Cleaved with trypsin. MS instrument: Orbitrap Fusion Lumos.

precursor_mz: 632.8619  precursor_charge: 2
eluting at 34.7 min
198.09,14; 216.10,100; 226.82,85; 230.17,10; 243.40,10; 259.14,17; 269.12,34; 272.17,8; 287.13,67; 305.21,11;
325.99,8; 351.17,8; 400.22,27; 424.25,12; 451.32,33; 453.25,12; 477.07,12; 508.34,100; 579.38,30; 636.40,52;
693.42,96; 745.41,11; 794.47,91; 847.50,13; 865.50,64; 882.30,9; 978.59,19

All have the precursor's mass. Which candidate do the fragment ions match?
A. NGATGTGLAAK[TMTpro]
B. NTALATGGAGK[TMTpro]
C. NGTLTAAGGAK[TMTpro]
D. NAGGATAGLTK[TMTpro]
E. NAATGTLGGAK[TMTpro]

B
Compare the matched b and y ions: 1 for A, 11 for B, 3 for C, 1 for D and 3 for E.

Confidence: confident, 99%
Annotation: 198.09 -> b2-H2O, 216.10 -> b2, 259.14 -> a3, 269.12 -> b3-H2O, 287.13 -> b3, 305.21 -> whole tag, 400.22 -> b4, 424.25 -> y7-H2O++, 451.32 -> y1, 453.25 -> b5-H2O, 508.34 -> y2, 579.38 -> y3, 636.40 -> y4, 693.42 -> y5, 794.47 -> y6, 847.50 -> y7-H2O, 865.50 -> y7, 978.59 -> y8